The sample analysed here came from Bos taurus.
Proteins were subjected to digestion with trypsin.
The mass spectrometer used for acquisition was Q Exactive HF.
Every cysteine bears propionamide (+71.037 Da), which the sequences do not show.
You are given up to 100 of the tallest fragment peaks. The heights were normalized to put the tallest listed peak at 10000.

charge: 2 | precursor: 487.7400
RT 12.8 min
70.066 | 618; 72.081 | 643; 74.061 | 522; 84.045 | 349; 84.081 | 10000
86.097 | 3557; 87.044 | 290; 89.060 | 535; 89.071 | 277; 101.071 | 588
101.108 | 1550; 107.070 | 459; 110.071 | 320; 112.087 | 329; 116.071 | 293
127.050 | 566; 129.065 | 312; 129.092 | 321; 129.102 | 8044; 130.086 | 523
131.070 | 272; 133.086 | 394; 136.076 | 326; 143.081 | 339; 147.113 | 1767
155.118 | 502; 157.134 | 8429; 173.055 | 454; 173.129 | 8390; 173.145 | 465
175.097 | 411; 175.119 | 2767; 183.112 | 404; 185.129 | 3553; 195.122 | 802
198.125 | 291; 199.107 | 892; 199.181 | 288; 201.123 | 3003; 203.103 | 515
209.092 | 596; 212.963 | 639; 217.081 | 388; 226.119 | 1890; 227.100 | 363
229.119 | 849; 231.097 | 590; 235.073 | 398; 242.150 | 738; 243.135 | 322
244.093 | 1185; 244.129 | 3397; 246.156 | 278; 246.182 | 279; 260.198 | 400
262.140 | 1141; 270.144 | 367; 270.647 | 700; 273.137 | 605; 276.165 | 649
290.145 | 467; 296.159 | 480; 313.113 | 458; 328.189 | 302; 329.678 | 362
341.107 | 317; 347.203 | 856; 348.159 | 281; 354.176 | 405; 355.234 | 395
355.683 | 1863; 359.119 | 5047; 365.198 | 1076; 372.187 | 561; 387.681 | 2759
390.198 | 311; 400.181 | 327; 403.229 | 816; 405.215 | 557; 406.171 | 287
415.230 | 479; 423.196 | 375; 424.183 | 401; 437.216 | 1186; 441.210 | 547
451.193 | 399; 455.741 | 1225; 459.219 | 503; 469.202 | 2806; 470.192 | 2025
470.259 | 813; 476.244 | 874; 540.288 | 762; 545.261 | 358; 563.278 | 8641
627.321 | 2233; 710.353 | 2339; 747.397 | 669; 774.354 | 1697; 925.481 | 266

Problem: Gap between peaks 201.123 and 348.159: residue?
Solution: The separation is 147.036, consistent with methionine (M) with oxidation at residue mass 147.035.

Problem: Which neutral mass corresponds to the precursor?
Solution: 973.465 Da. Working: subtract the proton mass 1.00728 from the m/z, then multiply by 2.

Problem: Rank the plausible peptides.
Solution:
1. TVM[+15.9949]SHIDR - 0.99

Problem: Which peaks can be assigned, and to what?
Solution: a2+ = 173.129, L/I immonium = 86.097, b2+ = 201.123, y1+ = 175.119, y6++ = 387.681, y6-CH4SO+ = 710.353, y5+ = 627.321, y6-CH4SO++ = 355.683, y6+ = 774.354, parent-CH4SO++ = 455.741, y7++ = 437.216, y3+ = 403.229, y4+ = 540.288, y4++ = 270.647, V immonium = 72.081, y7-CH4SO++ = 405.215, a1+ = 74.061, y2+ = 290.145, b2-H2O+ = 183.112, R-NH3 immonium = 112.087, H immonium = 110.071, b3+ = 348.159

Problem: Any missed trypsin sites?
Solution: No missed sites.

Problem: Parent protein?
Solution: N-acetyltaurine hydrolase (PTER, A6QLJ8), residues 226 to 233.